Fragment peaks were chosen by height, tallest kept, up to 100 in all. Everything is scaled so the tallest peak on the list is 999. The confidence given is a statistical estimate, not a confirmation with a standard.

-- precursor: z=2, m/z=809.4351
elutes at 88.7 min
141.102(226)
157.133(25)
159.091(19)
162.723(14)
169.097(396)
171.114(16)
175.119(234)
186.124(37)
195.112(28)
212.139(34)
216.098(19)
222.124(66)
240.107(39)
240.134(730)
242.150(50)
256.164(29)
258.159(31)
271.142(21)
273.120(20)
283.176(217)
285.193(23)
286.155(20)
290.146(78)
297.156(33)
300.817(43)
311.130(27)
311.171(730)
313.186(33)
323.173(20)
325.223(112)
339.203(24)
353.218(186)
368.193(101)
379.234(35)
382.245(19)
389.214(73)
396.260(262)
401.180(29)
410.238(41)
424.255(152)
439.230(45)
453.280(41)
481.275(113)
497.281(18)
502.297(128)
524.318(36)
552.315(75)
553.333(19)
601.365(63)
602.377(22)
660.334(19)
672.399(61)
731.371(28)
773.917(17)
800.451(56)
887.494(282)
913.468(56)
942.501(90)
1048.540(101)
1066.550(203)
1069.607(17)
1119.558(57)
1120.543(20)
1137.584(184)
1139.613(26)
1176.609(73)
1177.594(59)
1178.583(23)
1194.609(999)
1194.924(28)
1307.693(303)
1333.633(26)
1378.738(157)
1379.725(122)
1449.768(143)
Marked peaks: none made
Sequence: no peptide assigned
Observed mass: 1616.856 Da

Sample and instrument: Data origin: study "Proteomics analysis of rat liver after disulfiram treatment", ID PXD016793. The sample originates from Rattus norvegicus. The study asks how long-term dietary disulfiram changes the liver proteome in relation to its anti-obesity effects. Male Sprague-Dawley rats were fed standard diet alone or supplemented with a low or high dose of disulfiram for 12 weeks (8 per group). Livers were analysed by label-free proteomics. The sample: strain: Sprague-Dawley; material: liver; treatment: none (standard diet alone); dose: 0 mg/kg body weight; medium: standard diet; time: 12 weeks. The digestion used trypsin. MS/MS on Q Exactive, fragmentation by HCD.